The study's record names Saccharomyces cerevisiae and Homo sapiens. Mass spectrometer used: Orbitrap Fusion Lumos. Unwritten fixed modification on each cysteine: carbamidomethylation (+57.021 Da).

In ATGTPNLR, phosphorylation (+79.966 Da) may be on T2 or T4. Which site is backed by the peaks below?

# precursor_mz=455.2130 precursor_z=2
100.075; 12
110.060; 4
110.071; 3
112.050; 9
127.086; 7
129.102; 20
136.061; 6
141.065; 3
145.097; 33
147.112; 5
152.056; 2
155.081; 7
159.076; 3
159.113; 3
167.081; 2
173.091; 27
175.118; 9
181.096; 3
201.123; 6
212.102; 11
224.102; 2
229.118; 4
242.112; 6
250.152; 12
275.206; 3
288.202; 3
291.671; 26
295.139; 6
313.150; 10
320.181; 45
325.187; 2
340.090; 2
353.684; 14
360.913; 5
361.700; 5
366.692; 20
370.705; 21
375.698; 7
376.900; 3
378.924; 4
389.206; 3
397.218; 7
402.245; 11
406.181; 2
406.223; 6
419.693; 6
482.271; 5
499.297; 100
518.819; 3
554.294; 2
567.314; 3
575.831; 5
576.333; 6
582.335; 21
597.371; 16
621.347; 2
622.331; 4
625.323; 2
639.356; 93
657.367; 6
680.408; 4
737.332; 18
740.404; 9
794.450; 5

The site of modification is T4; the peptide is ATGT[Phospho]PNLR. The ion evidence from b2 at 173.091 and y6 at 737.332 matches a modified T4 and not a modification on T2.

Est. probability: 99%
Matched peaks: 175.118 y1; 288.202 y2; 402.245 y3; 499.297 y4; 250.152 y4++; 737.332 y6; 419.693 y7++; 173.091 b2; 482.271 y4-NH3; 582.335 y5-H3PO4; 291.671 y5-H3PO4++; 639.356 y6-H3PO4; 320.181 y6-H3PO4++; 740.404 y7-H3PO4; 370.705 y7-H3PO4++; 155.081 b2-H2O; 212.102 b3-H2O; 313.150 b4-H3PO4; 145.097 a2; 406.223 parent-H3PO4++; 141.065 int TG-H2O; 159.076 int TG; 325.187 int PNL; 340.090 int TGT[Phospho]